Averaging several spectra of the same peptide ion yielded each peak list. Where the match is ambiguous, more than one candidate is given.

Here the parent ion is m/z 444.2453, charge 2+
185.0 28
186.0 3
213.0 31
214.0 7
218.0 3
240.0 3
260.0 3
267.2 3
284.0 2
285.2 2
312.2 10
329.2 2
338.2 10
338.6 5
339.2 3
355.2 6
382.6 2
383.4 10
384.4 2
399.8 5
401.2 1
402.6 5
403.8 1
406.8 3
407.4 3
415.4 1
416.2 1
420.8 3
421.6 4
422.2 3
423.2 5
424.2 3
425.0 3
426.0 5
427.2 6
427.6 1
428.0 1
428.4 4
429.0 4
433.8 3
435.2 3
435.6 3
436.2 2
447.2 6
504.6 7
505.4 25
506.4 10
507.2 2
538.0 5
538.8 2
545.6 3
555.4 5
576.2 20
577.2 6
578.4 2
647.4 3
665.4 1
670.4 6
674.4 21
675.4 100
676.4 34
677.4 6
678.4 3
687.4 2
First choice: LVVAGDDAK
Estimated probability: 0.98
Bonds covered: 5 of 8
Stretches of unproven order: L1-V2, G5-D6, A8-K9
What each peak is: 675.4 y7, 676.4 y7 isotope, 213.0 b2, 185.0 a2, 505.4 y5, 576.2 y6, 383.4 b4, 506.4 y5 isotope, 312.2 b3, 338.2 y7 2+, 670.4 b7, 577.2 y6 isotope, 555.4 b6, 384.4 b4 isotope

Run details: Sample from Danio rerio. How were the ions fragmented? By CID. MS2 resolution: low (0.5 m/z tolerance).